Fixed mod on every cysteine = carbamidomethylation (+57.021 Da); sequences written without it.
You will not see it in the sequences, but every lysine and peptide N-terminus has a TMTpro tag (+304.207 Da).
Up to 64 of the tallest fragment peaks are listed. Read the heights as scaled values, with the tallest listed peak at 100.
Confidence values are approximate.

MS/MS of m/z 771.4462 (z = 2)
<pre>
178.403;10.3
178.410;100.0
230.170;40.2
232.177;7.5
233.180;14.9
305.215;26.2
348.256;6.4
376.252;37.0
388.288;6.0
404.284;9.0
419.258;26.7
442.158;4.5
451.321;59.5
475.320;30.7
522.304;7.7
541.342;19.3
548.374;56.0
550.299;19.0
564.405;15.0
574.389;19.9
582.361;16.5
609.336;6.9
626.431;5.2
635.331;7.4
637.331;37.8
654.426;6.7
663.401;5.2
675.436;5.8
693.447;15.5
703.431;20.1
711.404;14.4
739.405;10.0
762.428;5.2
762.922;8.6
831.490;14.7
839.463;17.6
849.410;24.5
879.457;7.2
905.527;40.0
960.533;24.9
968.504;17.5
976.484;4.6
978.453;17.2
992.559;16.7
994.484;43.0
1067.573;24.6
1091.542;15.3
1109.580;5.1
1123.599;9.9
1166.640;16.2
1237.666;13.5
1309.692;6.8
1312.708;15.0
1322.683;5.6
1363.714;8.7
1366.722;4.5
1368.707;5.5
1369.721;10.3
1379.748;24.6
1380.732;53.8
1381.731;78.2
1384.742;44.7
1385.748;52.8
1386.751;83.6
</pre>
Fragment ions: {"451.321": "y1", "582.361": "y2", "711.404": "y3", "839.463": "y4", "968.504": "y5", "1067.573": "y6", "1166.640": "y7", "376.252": "b1", "475.320": "b2", "574.389": "b3", "703.431": "b4", "831.490": "b5", "960.533": "b6", "348.256": "a1", "675.436": "a4", "305.215": "cleaved tag"}
Peptide candidates:
- AVVEQEMK, probability 99%
PTMs: only the fixed ones
Formula: C55[13C]14H118N12[15N]4O20S
Precursor mass error: -0.1 ppm
Share of listed intensity explained: 25%
Backbone bonds with an ion: 7 of 7
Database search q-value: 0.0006
From protein: 26S proteasome non-ATPase regulatory subunit 6 (PSMD6, Q15008)
Protein's organism: Homo sapiens
Neutral mass: 1540.878 Da
Peptide ends: one end was not made by the enzyme

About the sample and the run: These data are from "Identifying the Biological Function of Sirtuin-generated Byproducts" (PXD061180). The sample was taken from Homo sapiens. The study asks whether O-acetyl-ADP-ribose, a byproduct of sirtuin deacetylation, and related metabolites bind proteins. HCT116 cell lysates were treated with water or each metabolite, heated over a temperature gradient, and the soluble proteome was quantified in one TMTpro multiplex using a proteome integral solubility (PISA) assay. The runs are basic reversed-phase fractions of that single multiplex. Conditions of this sample: strain: HCT116; material: cell lysate; extract: soluble fraction after 48-58 °C heat gradient; multiplexed treatments: water control, O-acetyl-ADP-ribose, ADP-ribose, nicotinamide, NAD, AMP (1 mM each). The peptides result from digestion with trypsin. For these measurements the instrument was Orbitrap Fusion Lumos and fragmentation was done by HCD.